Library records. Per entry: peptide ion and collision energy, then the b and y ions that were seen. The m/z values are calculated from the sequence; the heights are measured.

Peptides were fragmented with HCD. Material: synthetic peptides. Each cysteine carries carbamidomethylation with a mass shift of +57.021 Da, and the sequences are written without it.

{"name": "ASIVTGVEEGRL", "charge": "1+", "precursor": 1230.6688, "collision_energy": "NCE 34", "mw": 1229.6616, "Mz": [272.160,288.203,345.224,371.229,472.277,474.267,529.298,603.310,628.366,702.378,757.409,759.400,860.447,886.452,959.516,1072.600,1099.574], "ab": [0.400,0.080,1.000,0.240,0.120,0.720,0.280,0.120,0.160,0.080,0.080,0.240,0.120,0.040,0.080,0.080,0.600], "label": ["b(3)","y(2)","y(3)","b(4)","b(5)","y(4)","b(6)","y(5)","b(7)","y(6)","b(8)","y(7)","y(8)","b(9)","y(9)","y(10)","b(11)"]}

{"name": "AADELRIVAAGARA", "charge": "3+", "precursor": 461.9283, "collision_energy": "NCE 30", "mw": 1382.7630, "Mz": [143.081,258.108,317.193,328.672,374.215,442.775,445.252,499.317,516.289,563.838,615.357,621.352,656.336,656.870,728.441,769.420,868.489], "ab": [0.180,0.030,0.010,0.050,0.130,0.040,0.190,0.210,0.240,0.250,0.040,1.000,0.070,0.360,0.030,0.100,0.040], "label": ["b(2)","b(3)","y(3)","b(6) 2+","y(4)","y(9) 2+","y(5)","y(10) 2+","y(6)","y(11) 2+","y(7)","y(12) 2+","b(6)","y(13) 2+","y(8)","b(7)","b(8)"]}

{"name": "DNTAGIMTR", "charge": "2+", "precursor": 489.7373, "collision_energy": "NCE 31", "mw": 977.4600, "Mz": [175.119,230.077,276.167,331.125,407.207,459.183,520.291,577.313,648.350,749.397], "ab": [0.120,0.300,0.070,0.100,0.290,0.010,0.140,1.000,0.580,0.360], "label": ["y(1)","b(2)","y(2)","b(3)","y(3)","b(5)","y(4)","y(5)","y(6)","y(7)"]}